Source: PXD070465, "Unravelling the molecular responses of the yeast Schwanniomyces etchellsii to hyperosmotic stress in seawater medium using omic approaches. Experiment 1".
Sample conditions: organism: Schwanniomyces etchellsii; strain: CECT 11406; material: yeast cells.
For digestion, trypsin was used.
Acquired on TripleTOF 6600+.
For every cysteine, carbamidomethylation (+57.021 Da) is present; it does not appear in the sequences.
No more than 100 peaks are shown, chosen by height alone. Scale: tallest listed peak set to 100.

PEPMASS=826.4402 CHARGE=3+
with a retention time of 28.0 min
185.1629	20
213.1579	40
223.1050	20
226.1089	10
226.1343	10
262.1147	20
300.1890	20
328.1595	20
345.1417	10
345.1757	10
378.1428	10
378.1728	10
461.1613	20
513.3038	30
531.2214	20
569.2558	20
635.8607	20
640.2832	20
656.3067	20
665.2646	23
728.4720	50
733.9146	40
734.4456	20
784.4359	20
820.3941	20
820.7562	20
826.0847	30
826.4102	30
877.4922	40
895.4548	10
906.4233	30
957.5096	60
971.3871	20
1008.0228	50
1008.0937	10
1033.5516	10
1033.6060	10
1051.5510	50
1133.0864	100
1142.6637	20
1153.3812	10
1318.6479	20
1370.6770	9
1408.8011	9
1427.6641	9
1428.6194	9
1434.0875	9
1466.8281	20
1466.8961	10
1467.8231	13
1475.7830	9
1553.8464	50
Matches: {"LVYSTCSLSPVENEAVVAAALRK": 0.90}
Modified residues: only the fixed ones
Chemical formula: C108H181N29O35S
Mass error: -0.3 ppm
Share of listed intensity explained: 54%
Cleavages seen: 9 of 22
Neutral mass: 2476.299 Da
Order not shown by the fragments: L1-V2, S7-L8, P10-V11, E12-V16, V17-K23
Fragment assignments: y21++ (1133.0864); y18++ (957.5096); y7+ (728.4720); y19++ (1008.0228); y20++ (1051.5510); y15+ (1553.8464); b2+ (213.1579); y14++ (733.9146); y17++ (877.4922); b8-H2O+ (906.4233); a2+ (185.1629); internal PVENE (569.2558); y12++ (635.8607); prec-NH3+++ (820.7562); b12-H2O+ (1318.6479); y14+ (1466.8281); y14+ M+1 (1467.8231)